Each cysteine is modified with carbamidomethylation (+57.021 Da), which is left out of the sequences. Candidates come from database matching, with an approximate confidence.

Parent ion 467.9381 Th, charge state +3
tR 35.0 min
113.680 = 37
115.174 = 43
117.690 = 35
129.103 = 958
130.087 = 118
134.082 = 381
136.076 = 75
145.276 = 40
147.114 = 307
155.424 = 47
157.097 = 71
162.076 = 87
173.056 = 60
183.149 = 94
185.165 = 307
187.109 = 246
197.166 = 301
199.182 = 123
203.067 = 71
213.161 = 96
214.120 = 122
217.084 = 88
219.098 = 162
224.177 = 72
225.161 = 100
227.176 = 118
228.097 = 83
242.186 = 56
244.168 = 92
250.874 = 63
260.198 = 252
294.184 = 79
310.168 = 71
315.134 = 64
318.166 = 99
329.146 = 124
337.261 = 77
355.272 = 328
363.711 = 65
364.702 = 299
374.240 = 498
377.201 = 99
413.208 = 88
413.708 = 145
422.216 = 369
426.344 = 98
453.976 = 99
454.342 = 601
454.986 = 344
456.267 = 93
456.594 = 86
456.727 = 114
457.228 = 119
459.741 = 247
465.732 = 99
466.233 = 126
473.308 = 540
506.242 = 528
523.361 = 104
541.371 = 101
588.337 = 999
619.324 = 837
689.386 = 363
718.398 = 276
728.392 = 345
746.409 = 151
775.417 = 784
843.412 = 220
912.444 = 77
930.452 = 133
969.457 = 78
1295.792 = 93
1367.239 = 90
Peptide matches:
1) KILVSN(+0.98)GTDVNLK, 0.99
Modifications: deamidation on N6 | Monoisotopic mass: 1400.7875 Da | Protein match: Fibronectin type 3 and ankyrin repeat domains protein 1 (FANK1, Q8TC84) | Protein positions: 161-173 | Stretches of unproven order: K1-I2
Annotated peaks: y1+ = 147.114, y2+ = 260.198, y3+ = 374.240, y4+ = 473.308, y5+ = 588.337, y6+ = 689.386, y7+ = 746.409, b2+ = 242.186, b3+ = 355.272, b4+ = 454.342, b5+ = 541.371, y1-H2O+ = 129.103, y1-NH3+ = 130.087, y7-H2O+ = 728.392, y7-H2O++ = 364.702, y8-H2O+ = 843.412, y8-H2O++ = 422.216, y9-H2O+ = 930.452, y9-H2O++ = 465.732, b2-H2O+ = 224.177, b2-NH3+ = 225.161, b3-H2O+ = 337.261, b5-H2O+ = 523.361, a4+ = 426.344, int N(+0.98)G = 173.056, int LV-CO = 185.165, int VS = 187.109, int IL-CO = 199.182, int SN(+0.98) = 203.067, int LV = 213.161, int VN = 214.120, int TD = 217.084, int IL = 227.176, int DVN = 329.146

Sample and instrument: Sample source (organism): Homo sapiens. How were the ions fragmented? By HCD.